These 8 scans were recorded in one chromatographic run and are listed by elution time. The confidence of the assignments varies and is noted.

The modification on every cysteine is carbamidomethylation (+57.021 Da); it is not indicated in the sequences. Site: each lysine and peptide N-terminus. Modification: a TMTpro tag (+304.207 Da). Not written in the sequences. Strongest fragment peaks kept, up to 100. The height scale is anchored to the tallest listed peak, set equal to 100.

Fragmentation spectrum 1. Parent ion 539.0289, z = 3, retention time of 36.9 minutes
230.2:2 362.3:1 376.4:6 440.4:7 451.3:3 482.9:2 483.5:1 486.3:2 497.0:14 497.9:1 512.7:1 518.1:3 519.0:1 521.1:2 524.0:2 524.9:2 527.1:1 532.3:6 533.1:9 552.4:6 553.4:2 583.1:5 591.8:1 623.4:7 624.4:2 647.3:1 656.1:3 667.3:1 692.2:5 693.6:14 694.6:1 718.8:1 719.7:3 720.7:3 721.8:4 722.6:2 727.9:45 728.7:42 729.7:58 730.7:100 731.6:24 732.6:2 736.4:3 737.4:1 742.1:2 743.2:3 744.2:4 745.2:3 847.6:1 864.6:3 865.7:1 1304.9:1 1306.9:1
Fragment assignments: 451.3 y1 +K, 552.4 y2 +T, 623.4 y3 +A, 736.4 y4 +L, 497.0 b4++, 532.3 b5++ +A, 583.1 b6++ +T, 533.1 p-H2O+++, 553.4 y2 13C, 624.4 y3 13C
Leading candidate: KAALATK
Confidence in the match: 0.85
Modified residues: only the fixed ones
Calculated mass: 1614.0650 Da
Bonds covered: 4 of 6
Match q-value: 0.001
Taxon: Homo sapiens
Neutral mass: 1614.065 Da
Residues the ladder does not order: K1-A3

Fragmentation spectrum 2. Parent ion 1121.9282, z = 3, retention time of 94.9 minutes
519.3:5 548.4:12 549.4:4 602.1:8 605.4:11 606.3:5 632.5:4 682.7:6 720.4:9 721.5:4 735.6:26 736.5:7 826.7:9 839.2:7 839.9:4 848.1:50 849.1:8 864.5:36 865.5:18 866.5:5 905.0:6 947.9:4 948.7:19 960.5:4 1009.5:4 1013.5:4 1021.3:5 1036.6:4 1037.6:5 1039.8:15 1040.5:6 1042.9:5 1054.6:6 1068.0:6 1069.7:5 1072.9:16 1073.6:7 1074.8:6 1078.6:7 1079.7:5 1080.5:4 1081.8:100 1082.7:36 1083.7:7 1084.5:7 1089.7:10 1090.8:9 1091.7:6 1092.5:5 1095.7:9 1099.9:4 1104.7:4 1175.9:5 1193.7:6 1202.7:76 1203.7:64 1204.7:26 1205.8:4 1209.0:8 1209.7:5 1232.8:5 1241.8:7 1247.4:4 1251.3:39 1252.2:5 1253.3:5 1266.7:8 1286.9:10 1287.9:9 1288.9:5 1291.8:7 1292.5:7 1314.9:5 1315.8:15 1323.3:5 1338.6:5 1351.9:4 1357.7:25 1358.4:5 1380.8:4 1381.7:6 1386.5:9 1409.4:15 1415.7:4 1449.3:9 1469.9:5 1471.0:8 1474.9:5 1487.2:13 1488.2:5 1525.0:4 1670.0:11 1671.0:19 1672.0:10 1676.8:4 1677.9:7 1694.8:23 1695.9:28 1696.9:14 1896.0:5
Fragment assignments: 548.4 y2 +PK, 605.4 y3 +G, 720.4 y4 +N(+0.98), 1193.7 y8, 1381.7 y10 +TS, 1694.8 y13 +PTD, 848.1 y13++, 1081.8 y18++, 864.5 b5, 1089.7 b7 +PQ, 1202.7 b8 +I, 602.1 b8++, 1469.9 b11 +PGI, 1670.0 b13 +SI, 1676.8 y13-H2O, 826.7 b13-H2O++, 735.6 b4 or b11++, 549.4 y2 13C, 606.3 y3 13C, 721.5 y4 13C, 865.5 b5 13C, 1203.7 b8 13C, 1695.9 y13 13C
Leading candidate: MSLVEPQIPGISIPTDTSNMDLN(+0.98)GPK
Confidence in the match: 0.95
Modified residues: deamidation on N23
Calculated mass: 3362.7599 Da
Bonds covered: 10 of 25
Taxon: Homo sapiens
Neutral mass: 3362.763 Da
Residues the ladder does not order: M1-E5, P6-Q7, P9-I11, S12-I13, P14-D16, T17-S18, N19-L22, P25-K26

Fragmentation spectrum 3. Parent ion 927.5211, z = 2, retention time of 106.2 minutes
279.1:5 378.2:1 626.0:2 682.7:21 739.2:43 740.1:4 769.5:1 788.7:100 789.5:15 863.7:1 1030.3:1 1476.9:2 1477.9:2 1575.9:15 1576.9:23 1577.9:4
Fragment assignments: 279.1 y2 +PY, 378.2 y3 +V, 1476.9 b10, 1575.9 b11 +V, 1477.9 b10 13C
Leading candidate: ALEQQFTQLLVPY
Confidence in the match: 0.60
Neutral mass: 1853.028 Da

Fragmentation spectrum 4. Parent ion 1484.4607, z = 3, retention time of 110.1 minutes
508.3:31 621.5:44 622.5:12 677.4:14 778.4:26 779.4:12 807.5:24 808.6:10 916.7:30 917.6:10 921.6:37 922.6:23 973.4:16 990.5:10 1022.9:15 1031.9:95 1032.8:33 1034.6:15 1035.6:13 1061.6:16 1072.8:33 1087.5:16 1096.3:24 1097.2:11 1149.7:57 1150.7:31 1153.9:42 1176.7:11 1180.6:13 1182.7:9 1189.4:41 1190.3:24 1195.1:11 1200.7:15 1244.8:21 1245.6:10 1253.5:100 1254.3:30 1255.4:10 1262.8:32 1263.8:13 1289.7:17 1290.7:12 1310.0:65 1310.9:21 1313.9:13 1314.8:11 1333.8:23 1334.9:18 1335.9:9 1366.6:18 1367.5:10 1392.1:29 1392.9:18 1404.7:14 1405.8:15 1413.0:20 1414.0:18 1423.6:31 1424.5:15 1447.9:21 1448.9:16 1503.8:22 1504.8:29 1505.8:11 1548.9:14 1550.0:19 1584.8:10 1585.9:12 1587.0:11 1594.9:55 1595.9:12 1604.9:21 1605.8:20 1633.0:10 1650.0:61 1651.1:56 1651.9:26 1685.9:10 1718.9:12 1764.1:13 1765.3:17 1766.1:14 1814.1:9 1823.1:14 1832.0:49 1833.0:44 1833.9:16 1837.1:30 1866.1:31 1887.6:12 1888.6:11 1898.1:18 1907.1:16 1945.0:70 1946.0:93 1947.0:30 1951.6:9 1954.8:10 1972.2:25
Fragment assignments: 508.3 y2 +GK, 621.5 y3 +L, 807.5 y5 +SV, 921.6 y6 +N, 1034.6 y7 +L, 1149.7 y8 +D, 1262.8 y9 +L, 1333.8 y10 +A, 1447.9 y11 +N, 1548.9 y12 +T, 1650.0 y13 +T, 1031.9 y17++, 1096.3 y18++ +E, 1153.9 y19++ +D, 1189.4 y20++ +A, 1253.5 y21++ +Q, 1310.0 y22++ +I, 1366.6 y23++ +I, 1423.6 y24++ +N, 677.4 b3 +MIQ, 778.4 b4 +T, 990.5 b6 +PD, 1061.6 b7 +A, 1176.7 b8 +D, 1289.7 b9 +L, 1404.7 b10 +D, 1503.8 b11 +V, 1604.9 b12 +T, 1718.9 b13 +N, 1832.0 b14 +I, 1945.0 b15 +I, 1550.0 b26-H2O++, 622.5 y3 13C, 779.4 b4 13C, 808.6 y5 13C, 922.6 y6 13C, 1150.7 y8 13C, 1263.8 y9 13C, 1290.7 b9 13C, 1334.9 y10 13C, 1405.8 b10 13C, 1448.9 y11 13C, 1605.8 b12 13C, 1833.0 b14 13C, 1946.0 b15 13C
Leading candidate: MIQTPDADLDVTNIIQADEPTTLTTNALDLNSVLGK isolated at M+2
Confidence in the match: 0.30
Runners-up: MIQTPDADLDVTN(+0.98)IIQADEPTTLTTNALDLNSVLGK isolated at M+1 0.30; MIQTPDADLDVTNIIQ(+0.98)ADEPTTLTTNALDLNSVLGK isolated at M+1 0.25; MIQTPDADLDVTNIIQADEPTTLTTN(+0.98)ALDLNSVLGK isolated at M+1 0.15
Deamidation and a 13C precursor both add about 1 Da.
Taxon: Homo sapiens
Neutral mass: 4450.360 Da (M+2 peak)

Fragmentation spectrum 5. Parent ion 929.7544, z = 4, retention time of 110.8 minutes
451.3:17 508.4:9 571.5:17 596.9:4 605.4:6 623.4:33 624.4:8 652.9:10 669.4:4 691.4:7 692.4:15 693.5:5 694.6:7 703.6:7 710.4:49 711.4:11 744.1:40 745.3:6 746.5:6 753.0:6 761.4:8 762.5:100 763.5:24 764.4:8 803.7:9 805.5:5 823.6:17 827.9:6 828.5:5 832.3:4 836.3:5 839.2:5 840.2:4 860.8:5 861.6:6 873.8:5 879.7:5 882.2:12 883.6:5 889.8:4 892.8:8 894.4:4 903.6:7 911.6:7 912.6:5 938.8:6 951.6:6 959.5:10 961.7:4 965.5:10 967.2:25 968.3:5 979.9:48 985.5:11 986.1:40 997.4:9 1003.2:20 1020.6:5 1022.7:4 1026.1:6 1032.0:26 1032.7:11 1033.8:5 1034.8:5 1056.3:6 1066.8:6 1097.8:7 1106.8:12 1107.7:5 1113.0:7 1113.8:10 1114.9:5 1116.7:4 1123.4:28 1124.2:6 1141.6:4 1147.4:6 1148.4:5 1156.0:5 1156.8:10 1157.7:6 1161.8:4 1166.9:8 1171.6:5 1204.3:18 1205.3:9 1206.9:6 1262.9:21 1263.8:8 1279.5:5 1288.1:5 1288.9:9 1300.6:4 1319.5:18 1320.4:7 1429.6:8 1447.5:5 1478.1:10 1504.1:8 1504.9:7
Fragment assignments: 451.3 y1 +K, 508.4 y2 +G, 623.4 y3 +N(+0.98), 710.4 y4 +S, 823.6 y5 +L, 951.6 y6 +Q, 1106.8 y17++, 1206.9 y19++ +TV, 1429.6 y23++, 1478.1 y24++ +P, 691.4 b4, 762.5 b5 +A, 1141.6 b9, 571.5 b9++, 652.9 b10++ +Y, 803.7 b13++ +TVT, 967.2 b16++ +DLV, 1032.0 b17++ +E, 1156.8 b19++ +YS, 1262.9 b21++ +IV, 1319.5 b22++ +I, 1504.1 b25++ +QQL, 605.4 y3-H2O, 692.4 y4-H2O, 805.5 y5-H2O, 1204.3 b20-H2O++, 624.4 y3 13C, 693.5 y4-H2O 13C, 711.4 y4 13C, 763.5 b5 13C
Leading candidate: VGETAPPNAYTVTDLVEYSIVIQQLSN(+0.98)GK
Confidence in the match: 0.98
Modified residues: deamidation on N27
Calculated mass: 3714.9853 Da
Bonds covered: 18 of 28
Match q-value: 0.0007
Taxon: Homo sapiens
Neutral mass: 3714.988 Da
Residues the ladder does not order: V1-T4, P7-A9, T11-V12, D14-V16, Y18-S19, I20-V21

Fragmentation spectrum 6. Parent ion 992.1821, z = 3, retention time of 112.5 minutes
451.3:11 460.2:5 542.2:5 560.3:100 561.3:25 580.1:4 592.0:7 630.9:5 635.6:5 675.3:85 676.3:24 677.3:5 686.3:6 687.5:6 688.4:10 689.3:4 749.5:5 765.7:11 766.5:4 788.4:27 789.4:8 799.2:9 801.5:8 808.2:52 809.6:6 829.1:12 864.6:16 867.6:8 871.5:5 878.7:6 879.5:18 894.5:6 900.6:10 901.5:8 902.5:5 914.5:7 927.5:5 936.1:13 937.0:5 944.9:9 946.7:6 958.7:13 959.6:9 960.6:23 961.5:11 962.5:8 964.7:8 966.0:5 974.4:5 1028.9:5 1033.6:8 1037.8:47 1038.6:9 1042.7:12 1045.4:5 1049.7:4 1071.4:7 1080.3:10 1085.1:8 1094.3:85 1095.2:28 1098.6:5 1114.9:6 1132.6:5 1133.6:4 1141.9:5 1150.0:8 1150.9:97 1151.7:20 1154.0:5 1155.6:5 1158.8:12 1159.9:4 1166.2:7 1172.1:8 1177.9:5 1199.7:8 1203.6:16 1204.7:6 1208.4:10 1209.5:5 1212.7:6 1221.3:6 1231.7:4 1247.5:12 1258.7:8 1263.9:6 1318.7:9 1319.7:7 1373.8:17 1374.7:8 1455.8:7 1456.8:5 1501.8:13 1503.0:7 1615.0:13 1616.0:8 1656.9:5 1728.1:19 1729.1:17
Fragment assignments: 560.3 y4, 675.3 y5 +D, 788.4 y6 +L, 451.3 y7++ +L, 1247.5 y10 +CEG, 801.5 y13++ +QLL, 960.6 b6, 1132.6 b8 +GD, 1203.6 b9 +A, 1373.8 b11 +GL, 1501.8 b12 +Q, 1615.0 b13 +L, 808.2 b13++, 1728.1 b14 +L, 864.6 b14++, 944.9 b15++ +C, 1037.8 b17++ +EG, 1094.3 b18++ +L, 1150.9 b19++ +L, 1208.4 b20++ +D, 542.2 y4-H2O, 1455.8 y12-H2O, 799.2 b13-H2O++, 1085.1 b18-H2O++, 561.3 y4 13C, 676.3 y5 13C, 789.4 y6 13C, 961.5 b6 13C, 1133.6 b8 13C, 1204.7 b9 13C, 1374.7 b11 13C, 1456.8 y12-H2O 13C, 1503.0 b12 13C, 1616.0 b13 13C, 1729.1 b14 13C
Leading candidate: LSDNLLGDAGLQLLCEGLLDPQCR
Confidence in the match: 0.99
Modified residues: only the fixed ones
Calculated mass: 2973.5224 Da
Bonds covered: 12 of 23
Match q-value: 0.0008
Taxon: Homo sapiens
Neutral mass: 2973.524 Da
Residues the ladder does not order: L1-L6, G7-D8, G10-L11, E16-G17, P21-R24

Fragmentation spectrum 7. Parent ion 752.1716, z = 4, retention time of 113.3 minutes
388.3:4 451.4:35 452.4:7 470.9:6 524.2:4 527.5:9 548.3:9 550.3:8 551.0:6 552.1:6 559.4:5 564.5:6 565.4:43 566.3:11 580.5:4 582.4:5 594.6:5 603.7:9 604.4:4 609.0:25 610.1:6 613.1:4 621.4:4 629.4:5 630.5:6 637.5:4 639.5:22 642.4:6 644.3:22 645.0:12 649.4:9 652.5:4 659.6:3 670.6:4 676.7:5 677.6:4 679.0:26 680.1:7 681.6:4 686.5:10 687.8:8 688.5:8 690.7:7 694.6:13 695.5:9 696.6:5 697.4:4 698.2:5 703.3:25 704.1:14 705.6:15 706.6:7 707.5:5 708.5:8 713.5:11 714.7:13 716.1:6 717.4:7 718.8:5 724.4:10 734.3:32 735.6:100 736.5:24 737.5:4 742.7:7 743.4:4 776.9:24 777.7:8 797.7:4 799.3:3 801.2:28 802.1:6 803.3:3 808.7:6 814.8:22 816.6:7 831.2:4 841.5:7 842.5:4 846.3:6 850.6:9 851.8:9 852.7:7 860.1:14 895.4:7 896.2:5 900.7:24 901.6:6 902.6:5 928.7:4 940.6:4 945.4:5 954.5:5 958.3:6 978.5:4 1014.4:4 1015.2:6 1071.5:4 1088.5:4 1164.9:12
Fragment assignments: 451.4 y1 +K, 565.4 y2 +N, 735.6 y4 +GL, 850.6 y5 +N(+0.98), 639.5 y9++, 860.1 y13++, 705.6 b4, 801.2 b13++, 900.7 b15++ +QA, 1164.9 b20++, 679.0 b11-H2O++, 452.4 y1 13C, 566.3 y2 13C, 706.6 b4 13C, 736.5 y4 13C
Leading candidate: ASELPVSEVASILQADLQN(+0.98)GLNK
Confidence in the match: 0.90
Runners-up: ASELPVSEVASILQADLQNGLN(+0.98)K 0.05
Positional isomers that this scan does not fully resolve.
Modified residues: deamidation on N19
Calculated mass: 3004.6578 Da
Bonds covered: 10 of 22
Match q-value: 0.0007
Taxon: Homo sapiens
Neutral mass: 3004.657 Da
Residues the ladder does not order: A1-L4, P5-A10, S11-L13, D16-Q18

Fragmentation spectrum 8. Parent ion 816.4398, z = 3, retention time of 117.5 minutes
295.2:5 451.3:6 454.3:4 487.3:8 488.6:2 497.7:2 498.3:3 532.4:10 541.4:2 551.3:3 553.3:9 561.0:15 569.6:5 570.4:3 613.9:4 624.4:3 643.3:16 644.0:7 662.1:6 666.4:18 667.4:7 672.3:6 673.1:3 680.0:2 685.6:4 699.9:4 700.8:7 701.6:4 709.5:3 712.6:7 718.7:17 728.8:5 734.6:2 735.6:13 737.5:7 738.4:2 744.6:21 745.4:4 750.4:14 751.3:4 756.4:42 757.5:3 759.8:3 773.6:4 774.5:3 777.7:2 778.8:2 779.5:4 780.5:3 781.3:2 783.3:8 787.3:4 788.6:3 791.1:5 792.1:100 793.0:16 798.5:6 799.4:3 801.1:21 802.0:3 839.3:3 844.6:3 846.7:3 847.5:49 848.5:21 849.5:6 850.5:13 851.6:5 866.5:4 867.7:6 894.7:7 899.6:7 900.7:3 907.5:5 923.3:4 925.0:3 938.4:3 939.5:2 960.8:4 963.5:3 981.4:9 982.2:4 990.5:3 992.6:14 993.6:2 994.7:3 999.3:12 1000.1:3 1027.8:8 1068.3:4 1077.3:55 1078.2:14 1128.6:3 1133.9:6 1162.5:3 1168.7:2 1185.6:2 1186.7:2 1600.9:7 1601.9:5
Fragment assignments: 295.2 y2 +IY, 451.3 y4 +GV, 750.4 y7 +ADL, 847.5 y8 +P, 1162.5 y11 +DSI, 624.4 b3 +GVY, 737.5 b4 +I, 850.5 b5 +I, 907.5 b6 +G, 994.7 b7 +S, 643.3 b10++ +SGF, 744.6 b12++ +DS, 1600.9 b13 +I, 801.1 b13++, 999.3 b17++, 1077.3 b19++ +GV, 735.6 b12-H2O++, 792.1 b13-H2O++, 738.4 b4 13C, 751.3 y7 13C, 848.5 y8 13C, 851.6 b5 13C, 1601.9 b13 13C
Leading candidate: GVYIIGSSGFDSIPADLGVIY
Confidence in the match: 0.90
Modified residues: only the fixed ones
Calculated mass: 2446.2956 Da
Bonds covered: 11 of 20
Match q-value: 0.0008
Taxon: Homo sapiens
Neutral mass: 2446.298 Da
Residues the ladder does not order: G1-Y3, S8-F10, D11-S12, A15-L17, G18-V19, I20-Y21

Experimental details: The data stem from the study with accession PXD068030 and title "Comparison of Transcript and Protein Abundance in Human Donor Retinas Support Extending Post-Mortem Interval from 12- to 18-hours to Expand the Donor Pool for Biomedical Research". This one is from Homo sapiens. The study tested whether extending the post-mortem interval from 12 to 18 hours changes transcript and protein abundance in human donor retinas. Paired eyes from 7 donors were used: the right eye retina was preserved at 12 hours and the left eye at 18 hours. Proteins were measured by TMTpro 16-plex quantitative proteomics, with all samples in one multiplex split into high-pH fractions. Conditions of this sample: material: retina (macular punch inferior to fovea); mixed in multiplex: post-mortem interval 12 h and 18 h, 7 donors; fraction: high pH fraction 29% acetonitrile. Enzymatic digestion was performed using trypsin. Fragmentation was carried out by CID, with Orbitrap Eclipse as the instrument. Expect fragment mass errors of up to 0.5 m/z.